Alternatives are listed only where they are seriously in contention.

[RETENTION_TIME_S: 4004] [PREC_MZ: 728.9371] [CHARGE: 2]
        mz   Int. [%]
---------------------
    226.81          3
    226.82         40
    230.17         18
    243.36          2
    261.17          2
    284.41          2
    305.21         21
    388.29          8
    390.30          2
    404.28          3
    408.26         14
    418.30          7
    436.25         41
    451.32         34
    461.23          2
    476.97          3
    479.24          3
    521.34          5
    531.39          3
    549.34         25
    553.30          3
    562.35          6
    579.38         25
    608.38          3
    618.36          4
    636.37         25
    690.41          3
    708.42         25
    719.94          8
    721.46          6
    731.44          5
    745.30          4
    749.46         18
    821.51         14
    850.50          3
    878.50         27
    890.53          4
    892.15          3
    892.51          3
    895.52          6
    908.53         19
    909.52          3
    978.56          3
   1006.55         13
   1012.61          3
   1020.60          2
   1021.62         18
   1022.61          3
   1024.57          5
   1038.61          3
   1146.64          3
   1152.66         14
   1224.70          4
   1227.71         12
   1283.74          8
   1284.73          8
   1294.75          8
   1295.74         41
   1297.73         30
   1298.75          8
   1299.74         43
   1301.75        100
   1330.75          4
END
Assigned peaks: [(451.32, "y1 +K[+304.2071]"), (579.38, "y2 +Q"), (708.42, "y3 +E"), (821.51, "y4 +L"), (908.53, "y5 +S"), (1021.62, "y6 +L"), (436.25, "b1 +[+304.2071]-M"), (549.34, "b2 +L"), (636.37, "b3 +S"), (749.46, "b4 +L"), (878.50, "b5 +E"), (1006.55, "b6 +Q"), (562.35, "y2-NH3"), (690.41, "y3-H2O"), (890.53, "y5-H2O"), (618.36, "b3-H2O"), (731.44, "b4-H2O"), (408.26, "a1"), (521.34, "a2"), (608.38, "a3"), (721.46, "a4"), (850.50, "a5"), (978.56, "a6"), (719.94, "parent-H2O++"), (305.21, "cleaved tag")]
Ranked matches:
1. [+304.2071]-MLSLEQK[+304.2071] (confident, 99%)
Modifications: a TMTpro tag on the N-terminus and a TMTpro tag on K7
Formula: C52[13C]14H115N11[15N]4O18S
Monoisotopic mass: 1455.8616 Da
Precursor error: -1.4 ppm
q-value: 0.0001
Residues the ladder does not order: none

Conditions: enzyme=trypsin. Instrument: Orbitrap Fusion Lumos.